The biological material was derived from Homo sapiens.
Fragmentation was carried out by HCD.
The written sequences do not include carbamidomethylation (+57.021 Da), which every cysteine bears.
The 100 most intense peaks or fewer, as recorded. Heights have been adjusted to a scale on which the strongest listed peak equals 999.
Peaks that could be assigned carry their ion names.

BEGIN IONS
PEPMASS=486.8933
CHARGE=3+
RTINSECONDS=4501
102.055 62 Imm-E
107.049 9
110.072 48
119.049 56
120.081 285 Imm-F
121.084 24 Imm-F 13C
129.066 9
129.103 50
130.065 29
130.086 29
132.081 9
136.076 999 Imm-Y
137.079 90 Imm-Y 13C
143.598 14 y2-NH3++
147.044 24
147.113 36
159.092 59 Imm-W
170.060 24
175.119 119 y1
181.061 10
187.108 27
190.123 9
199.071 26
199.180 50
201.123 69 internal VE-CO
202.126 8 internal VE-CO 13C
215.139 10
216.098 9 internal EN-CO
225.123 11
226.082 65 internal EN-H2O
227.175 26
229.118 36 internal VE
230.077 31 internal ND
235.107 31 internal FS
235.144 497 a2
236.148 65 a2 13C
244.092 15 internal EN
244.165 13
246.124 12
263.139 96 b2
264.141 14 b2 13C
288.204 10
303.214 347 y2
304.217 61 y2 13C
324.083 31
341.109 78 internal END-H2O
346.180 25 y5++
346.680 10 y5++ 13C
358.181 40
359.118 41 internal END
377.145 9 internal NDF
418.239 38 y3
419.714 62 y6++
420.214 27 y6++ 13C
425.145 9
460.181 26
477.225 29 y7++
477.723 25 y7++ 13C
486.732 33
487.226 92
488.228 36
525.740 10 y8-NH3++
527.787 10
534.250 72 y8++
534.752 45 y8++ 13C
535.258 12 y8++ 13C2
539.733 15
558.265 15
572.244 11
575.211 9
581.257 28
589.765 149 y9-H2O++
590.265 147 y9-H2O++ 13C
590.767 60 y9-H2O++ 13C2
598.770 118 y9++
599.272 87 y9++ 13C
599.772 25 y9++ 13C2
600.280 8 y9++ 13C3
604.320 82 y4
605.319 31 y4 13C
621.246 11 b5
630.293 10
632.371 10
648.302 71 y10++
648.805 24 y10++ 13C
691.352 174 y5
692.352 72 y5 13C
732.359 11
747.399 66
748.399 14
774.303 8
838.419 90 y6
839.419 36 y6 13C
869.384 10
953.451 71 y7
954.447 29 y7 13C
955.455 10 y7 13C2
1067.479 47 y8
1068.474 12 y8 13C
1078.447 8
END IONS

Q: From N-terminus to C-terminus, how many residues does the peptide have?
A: The peptide has 11 residues.

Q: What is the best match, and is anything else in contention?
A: YVENDFSWDKR
Certainty: almost certain

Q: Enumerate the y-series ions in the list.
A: y1, y2, y3, y4, y5, y6, y7, y8, y9 and y10.